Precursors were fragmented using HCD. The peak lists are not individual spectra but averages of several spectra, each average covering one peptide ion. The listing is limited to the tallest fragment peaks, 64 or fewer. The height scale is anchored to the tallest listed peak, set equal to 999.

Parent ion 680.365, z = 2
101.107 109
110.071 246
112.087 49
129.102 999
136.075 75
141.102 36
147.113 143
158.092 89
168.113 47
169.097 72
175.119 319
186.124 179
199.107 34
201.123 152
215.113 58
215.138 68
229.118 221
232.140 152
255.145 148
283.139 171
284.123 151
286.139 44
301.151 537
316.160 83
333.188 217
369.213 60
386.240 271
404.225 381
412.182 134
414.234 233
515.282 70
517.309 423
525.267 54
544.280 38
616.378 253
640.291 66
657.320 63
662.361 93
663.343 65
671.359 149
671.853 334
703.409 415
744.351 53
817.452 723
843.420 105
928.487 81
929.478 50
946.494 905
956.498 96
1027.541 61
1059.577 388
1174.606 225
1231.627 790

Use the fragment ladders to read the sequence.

With a charge of 2+, the precursor at m/z 680.365 amounts to 1358.715 Da as a neutral molecule.

y ladder as read from the C-terminus, with water plus a proton (19.018) as the base:
y1 175.119: +156.101 = R
y2 232.140: +57.021 = G
y3 333.188: +101.048 = T
y4 404.225: +71.037 = A
y5 517.309: +113.084 = L/I
y6 616.378: +99.069 = V
y7 703.409: +87.031 = S
y8 817.452: +114.043 = N
y9 946.494: +129.042 = E
y10 1059.577: +113.083 = L/I
y11 1174.606: +115.029 = D
y12 1231.627: +57.021 = G
Taking the last y ion from MH+ leaves 128.10 = K

b ladder (N-terminus first), start = proton (1.007):
b2 186.124: +185.117 = a gap that may be G + K (this step gives no order)
b3 301.151: +115.027 = D
b4 414.234: +113.083 = L/I
b6 657.320: +243.086 = a gap that may be D + Q, or E + N, or G + W (this step gives no order)
b7 744.351: +87.031 = S
b8 843.420: +99.069 = V
b9 956.498: +113.078 = L/I
b10 1027.541: +71.043 = A
From the last b ion to the whole peptide (MH+, less water): 314.17 = a gap that may be K + W (this step gives no order)

The matched sequence, KGDIENSVLATGR, has a theoretical mass of 1358.715 Da. The steps do not tell L from I, so the letters chosen there are not shown by the ladders.

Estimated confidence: confident
Peak assignments: 101.107 -> a1, 112.087 -> imm R-17, 158.092 -> y1-17, 168.113 -> b2-18, 169.097 -> b2-17, 175.119 -> y1, 186.124 -> b2, 201.123 -> int(DI-28), 215.113 -> y2-17, 229.118 -> int(DI), 232.140 -> y2, 283.139 -> b3-18, 284.123 -> b3-17, 286.139 -> int(GDI), 301.151 -> b3, 316.160 -> y3-17, 333.188 -> y3, 386.240 -> a4, 404.225 -> y4, 414.234 -> b4, 517.309 -> y5, 525.267 -> b5-18, 616.378 -> y6, 640.291 -> b6-17, 657.320 -> b6, 671.359 -> p-18^2, 671.853 -> p-17^2, 703.409 -> y7, 744.351 -> b7, 817.452 -> y8, 843.420 -> b8, 928.487 -> y9-18, 929.478 -> y9-18 iso1, 946.494 -> y9, 956.498 -> b9, 1027.541 -> b10, 1059.577 -> y10, 1174.606 -> y11, 1231.627 -> y12